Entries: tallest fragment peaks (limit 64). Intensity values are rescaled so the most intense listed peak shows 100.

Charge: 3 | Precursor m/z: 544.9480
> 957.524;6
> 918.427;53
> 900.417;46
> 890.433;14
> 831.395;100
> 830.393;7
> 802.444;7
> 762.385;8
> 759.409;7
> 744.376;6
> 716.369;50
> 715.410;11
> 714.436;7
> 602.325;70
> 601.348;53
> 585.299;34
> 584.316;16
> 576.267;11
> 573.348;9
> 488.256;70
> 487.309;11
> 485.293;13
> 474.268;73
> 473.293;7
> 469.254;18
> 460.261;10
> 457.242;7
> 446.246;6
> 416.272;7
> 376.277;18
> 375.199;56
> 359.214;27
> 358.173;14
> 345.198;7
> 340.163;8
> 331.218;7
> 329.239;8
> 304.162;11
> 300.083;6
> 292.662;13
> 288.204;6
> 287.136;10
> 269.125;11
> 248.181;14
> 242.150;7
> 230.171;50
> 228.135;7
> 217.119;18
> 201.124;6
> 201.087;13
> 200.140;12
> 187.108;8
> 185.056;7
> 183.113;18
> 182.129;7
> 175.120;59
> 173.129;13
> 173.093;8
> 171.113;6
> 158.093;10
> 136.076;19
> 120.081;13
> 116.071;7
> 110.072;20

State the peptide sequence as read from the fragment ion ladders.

A neutral mass of 1631.822 Da follows from the precursor at m/z 544.9480 with charge 3+.

For the y series, read from the C-terminus and start from water plus a proton (19.018):
y1 175.120: +156.102 = R
y2 304.162: +129.042 = E
y3 375.199: +71.037 = A
y4 474.268: +99.069 = V
y5 602.325: +128.057 = Q
y6 715.410: +113.085 = L/I
y7 802.444: +87.034 = S
MH+ minus the last y ion: 830.39 = a gap of unknown composition

The b-ion series, read from the N-terminus, with a start of 1.007 (one proton):
b1 359.214: +358.207 = tentatively E, after taking off the terminal +229.16
b2 488.256: +129.042 = E
b4 716.369: +228.113 = a gap that fits D + L/I, or E + V, or M + P (order open)
b5 831.395: +115.026 = D
b6 918.427: +87.032 = S

From these steps alone: [358.207 Da]E[228.113 Da]DSLQVAER. Leu and Ile weigh the same, so both are written L.

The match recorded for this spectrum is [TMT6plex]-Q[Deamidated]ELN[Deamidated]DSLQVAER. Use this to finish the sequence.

Gap 358.207 -> [TMT6plex]-Q[Deamidated] (358.206)
Gap 228.113 -> LN[Deamidated] (228.111)
Whole peptide: calculated 1631.821 Da, measured 1631.822.

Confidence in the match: 99%
Ion assignments:
- 831.395: b5
- 474.268: y4
- 602.325: y5
- 488.256: b2
- 175.120: y1
- 375.199: y3
- 918.427: b6
- 716.369: b4
- 230.171: cleaved tag
- 900.417: b6-H2O
- 585.299: y5-NH3
- 359.214: b1
- 183.113: internal SL-H2O
- 584.316: b3-NH3
- 358.173: y3-NH3
- 890.433: a6
- 201.087: internal AE
- 173.129: internal SL-CO
- 292.662: y5-H2O++
- 200.140: internal QV-CO
- 715.410: y6
- 304.162: y2
- 158.093: y1-NH3
- 287.136: y2-NH3
- 460.261: a2
- 573.348: a3
- 173.093: internal AE-CO
- 331.218: a1
- 802.444: y7
- 228.135: internal QV
- 242.150: internal LQ
- 457.242: y4-NH3
- 201.124: internal SL
- 171.113: internal VA